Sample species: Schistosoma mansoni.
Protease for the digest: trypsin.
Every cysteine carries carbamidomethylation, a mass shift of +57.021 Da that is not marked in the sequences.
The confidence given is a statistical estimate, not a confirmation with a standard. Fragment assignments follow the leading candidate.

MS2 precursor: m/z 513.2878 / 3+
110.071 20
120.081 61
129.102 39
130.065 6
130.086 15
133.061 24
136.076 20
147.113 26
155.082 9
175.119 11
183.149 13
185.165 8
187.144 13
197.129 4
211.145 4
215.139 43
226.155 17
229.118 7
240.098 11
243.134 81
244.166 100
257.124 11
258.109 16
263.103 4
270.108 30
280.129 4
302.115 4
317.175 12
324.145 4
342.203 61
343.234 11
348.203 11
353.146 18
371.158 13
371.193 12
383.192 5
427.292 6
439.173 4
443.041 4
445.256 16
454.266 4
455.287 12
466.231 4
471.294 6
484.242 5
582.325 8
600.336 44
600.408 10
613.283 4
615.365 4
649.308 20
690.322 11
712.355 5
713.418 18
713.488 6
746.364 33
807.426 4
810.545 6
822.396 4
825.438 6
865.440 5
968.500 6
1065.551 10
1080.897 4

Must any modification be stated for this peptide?
None to report.

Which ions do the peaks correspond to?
{"y2+": 244.166, "b2+": 243.134, "b3+": 342.203, "y5+": 600.336, "a2+": 215.139, "y1-H2O+": 129.102, "int. PGD": 270.108, "y1+": 147.113, "y6+": 713.418, "y2-H2O+": 226.155, "int. EQ": 258.109, "y1-NH3+": 130.086, "int. PGDT": 371.158, "int. LP-CO": 183.149, "int. LEQ": 371.193, "b4+": 455.287, "y3+": 343.234, "int. EQ-H2O": 240.098, "y10-H2O+": 1065.551, "int. PG": 155.082, "y5-H2O+": 582.325, "int. EV": 229.118, "y9-H2O+": 968.500, "y4+": 471.294, "a4+": 427.292, "b8+": 825.438, "int. LPGD": 383.192, "int. PGDTL": 484.242, "int. PGDTLE": 613.283, "int. VP": 197.129, "int. LP": 211.145, "y4-NH3+": 454.266, "b8-H2O+": 807.426}

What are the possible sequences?
1. LEVLPGDTLEQVPK (very high, 99%)

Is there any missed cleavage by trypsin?
No missed sites.

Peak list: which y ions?
y1, y2, y3, y4, y5 and y6.